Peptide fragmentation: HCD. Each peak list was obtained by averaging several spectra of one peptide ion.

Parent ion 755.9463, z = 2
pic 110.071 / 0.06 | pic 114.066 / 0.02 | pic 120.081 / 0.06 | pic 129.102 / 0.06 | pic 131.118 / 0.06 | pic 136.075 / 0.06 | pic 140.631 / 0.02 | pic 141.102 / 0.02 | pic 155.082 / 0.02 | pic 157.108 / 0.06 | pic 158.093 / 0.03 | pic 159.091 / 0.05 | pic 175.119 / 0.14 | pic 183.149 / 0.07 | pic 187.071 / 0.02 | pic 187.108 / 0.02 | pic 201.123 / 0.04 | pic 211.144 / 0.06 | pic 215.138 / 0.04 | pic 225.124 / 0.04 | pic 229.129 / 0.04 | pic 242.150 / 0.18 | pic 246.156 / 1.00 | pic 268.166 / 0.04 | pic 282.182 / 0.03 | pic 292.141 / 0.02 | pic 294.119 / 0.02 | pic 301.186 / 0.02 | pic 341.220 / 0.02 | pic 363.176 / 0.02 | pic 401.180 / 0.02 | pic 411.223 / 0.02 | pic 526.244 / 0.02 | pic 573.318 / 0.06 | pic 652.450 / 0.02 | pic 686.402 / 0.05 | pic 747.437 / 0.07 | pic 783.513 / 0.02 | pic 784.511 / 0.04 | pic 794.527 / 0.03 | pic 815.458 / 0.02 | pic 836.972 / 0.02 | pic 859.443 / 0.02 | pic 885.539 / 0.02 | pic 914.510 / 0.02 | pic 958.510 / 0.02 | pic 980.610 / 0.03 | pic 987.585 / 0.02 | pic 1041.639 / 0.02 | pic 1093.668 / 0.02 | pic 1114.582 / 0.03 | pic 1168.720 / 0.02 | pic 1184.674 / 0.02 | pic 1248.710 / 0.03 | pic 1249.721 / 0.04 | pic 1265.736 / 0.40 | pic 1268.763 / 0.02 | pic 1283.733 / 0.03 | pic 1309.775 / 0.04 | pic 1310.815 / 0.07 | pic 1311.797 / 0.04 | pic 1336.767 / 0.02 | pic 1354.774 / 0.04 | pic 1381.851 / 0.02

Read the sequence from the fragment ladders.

Since the precursor at m/z 755.9463 has charge 2+, its neutral mass is 1509.878 Da.

y ions: C-terminus first, starting mass water plus a proton (19.018):
y1 175.119: +156.101 = R
y2 246.156: +71.037 = A
y(n) 859.443: +613.287 = residues left unassigned
y(n) 958.510: +99.067 = V
y(n) 1184.674: +226.164 = a gap consistent with L/I + L/I
y(n) 1283.733: +99.059 = V
y(n) 1354.774: +71.041 = A
Mass difference, last y ion to MH+: 156.11 = R

Take a proton (1.007) as the start and read the b series from the N-terminus:
b(n) 652.450: +651.443 = residues left unassigned
b(n) 794.527: +142.077 = a gap consistent with A + A
b(n) 980.610: +186.083 = W
b(n) 1265.736: +285.126 = a gap that may be E + R (this step gives no order)
b(n) 1336.767: +71.031 = A
Last b ion to MH+ minus water: 156.11 = R

From these steps alone: RAV<gap 226.164>V<gap 142.077>W<gap 285.126>AR.

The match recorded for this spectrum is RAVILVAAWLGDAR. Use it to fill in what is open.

226.164 = IL (calculated 226.168)
142.077 = AA (calculated 142.074)
285.126 = LGD (calculated 285.132)
Its calculated mass is 1509.878 Da, and the precursor gives 1509.878.

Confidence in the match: 99%
Peaks accounted for:
- y_2, 246.16
- b_12, 1265.74
- int. VAA, 242.15
- y_1, 175.12
- precursor-NH3^2+, 747.44
- y_1-H2O, 157.11
- imm. W, 159.09
- y_13, 1354.77
- y_2-NH3, 229.13
- b_12-NH3 isotope, 1249.72
- b_8, 794.53
- y_1-NH3, 158.09
- b_9, 980.61
- b_12-NH3, 1248.71
- y_12, 1283.73
- y_11, 1184.67
- b_6, 652.45
- b_10, 1093.67
- y_9, 958.51
- y_8, 859.44
- b_13, 1336.77
- int. DA, 187.07
- y_4-NH3, 401.18